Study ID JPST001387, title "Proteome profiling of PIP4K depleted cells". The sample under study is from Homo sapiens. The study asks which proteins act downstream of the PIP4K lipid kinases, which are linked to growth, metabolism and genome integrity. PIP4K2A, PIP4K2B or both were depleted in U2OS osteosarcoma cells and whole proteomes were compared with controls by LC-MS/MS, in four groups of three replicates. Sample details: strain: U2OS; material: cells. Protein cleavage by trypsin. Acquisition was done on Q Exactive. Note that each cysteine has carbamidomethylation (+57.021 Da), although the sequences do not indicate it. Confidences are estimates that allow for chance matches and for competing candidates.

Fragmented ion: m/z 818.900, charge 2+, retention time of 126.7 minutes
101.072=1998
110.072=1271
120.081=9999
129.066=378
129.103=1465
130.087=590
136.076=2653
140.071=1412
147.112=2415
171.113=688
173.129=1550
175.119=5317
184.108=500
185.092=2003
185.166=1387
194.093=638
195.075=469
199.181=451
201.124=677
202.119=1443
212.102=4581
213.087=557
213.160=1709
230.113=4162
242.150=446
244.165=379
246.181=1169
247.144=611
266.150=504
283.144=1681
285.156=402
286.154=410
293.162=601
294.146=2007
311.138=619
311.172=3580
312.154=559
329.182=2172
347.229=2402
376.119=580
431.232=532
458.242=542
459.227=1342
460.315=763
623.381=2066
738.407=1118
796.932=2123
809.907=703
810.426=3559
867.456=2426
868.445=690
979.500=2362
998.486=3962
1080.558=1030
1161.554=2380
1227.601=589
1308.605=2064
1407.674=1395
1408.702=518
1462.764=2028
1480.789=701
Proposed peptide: QTVFYMEDYLTVK
Estimated confidence: secure, 99%
Mods: none | Elemental formula: C76H113N15O23S | Theoretical neutral mass: 1635.7854 Da | Explained intensity: 65% | Bonds covered: 11 of 12 | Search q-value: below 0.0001 | Neutral mass: 1635.785 Da | Residues the ladder does not order: Q1-T2
Identified fragments:
101.072 a1
120.081 Imm-F
129.103 y1-18
130.087 y1-17
136.076 Imm-Y
147.112 y1
173.129 internal TV-28
201.124 internal TV
202.119 a2
212.102 b2-18
213.087 b2-17
230.113 b2
246.181 y2
247.144 internal VF
283.144 internal FY-28
311.138 internal FY
311.172 b3-18
312.154 b3-17
329.182 b3
347.229 y3
376.119 internal MED
458.242 b4-18
459.227 b4-17
460.315 y4
623.381 y5
738.407 y6
809.907 parent-18^2
867.456 y7
998.486 y8
1161.554 y9
1308.605 y10
1407.674 y11